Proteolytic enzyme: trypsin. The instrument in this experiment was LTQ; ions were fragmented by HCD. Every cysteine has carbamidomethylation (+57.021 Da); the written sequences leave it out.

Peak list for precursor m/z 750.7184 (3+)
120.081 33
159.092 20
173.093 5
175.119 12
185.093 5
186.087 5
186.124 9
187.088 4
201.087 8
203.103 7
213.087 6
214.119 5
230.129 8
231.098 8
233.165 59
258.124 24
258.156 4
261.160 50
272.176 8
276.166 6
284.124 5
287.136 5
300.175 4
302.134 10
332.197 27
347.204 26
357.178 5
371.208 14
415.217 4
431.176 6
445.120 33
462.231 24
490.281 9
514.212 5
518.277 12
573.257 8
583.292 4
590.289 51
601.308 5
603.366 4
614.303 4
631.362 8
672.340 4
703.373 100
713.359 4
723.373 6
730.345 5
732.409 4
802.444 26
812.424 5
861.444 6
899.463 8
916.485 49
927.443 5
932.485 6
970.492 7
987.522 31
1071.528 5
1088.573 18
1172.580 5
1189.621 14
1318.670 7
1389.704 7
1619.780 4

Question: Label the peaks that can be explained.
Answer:
175.12  y1
276.17  y2
347.20  y3
462.23  y4
590.29  y5
703.37  y6
802.44  y7
916.49  y8
987.52  y9
1088.57  y10
1189.62  y11
1318.67  y12
1389.70  y13
1619.78  y15
261.16  b2
332.20  b3
518.28  b4
631.36  b5
732.41  b6
861.44  b7
932.49  b8
258.16  y2-H2O
573.26  y5-NH3
287.14  y5-NH3++
899.46  y8-NH3
970.49  y9-NH3
233.17  a2
490.28  a4
603.37  a5
173.09  int TA
185.09  int TT-H2O
186.09  int AN
186.12  int NV-CO
201.09  int EA
203.10  int TT
213.09  int TE-H2O
214.12  int NV
230.13  int AW-CO
231.10  int TE
258.12  int AW
284.12  int TEA-H2O
302.13  int TEA
357.18  int LQD
371.21  int LAW
415.22  int LTEA
431.18  int TEAE
120.08  imm(F)
159.09  imm(W)

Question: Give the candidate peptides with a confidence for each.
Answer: FLAWLTEAETTANVLQDATR
Confidence in the match: 99%

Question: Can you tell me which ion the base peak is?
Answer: At m/z 703.373 the ion is y6, which denotes the last 6 residues (LQDATR), charge 1+.

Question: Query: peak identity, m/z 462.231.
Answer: m/z 462.231: y4, the last 4 residues (DATR), charge 1+.

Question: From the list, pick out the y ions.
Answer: y1, y2, y3, y4, y5, y6, y7, y8, y9, y10, y11, y12, y13 and y15.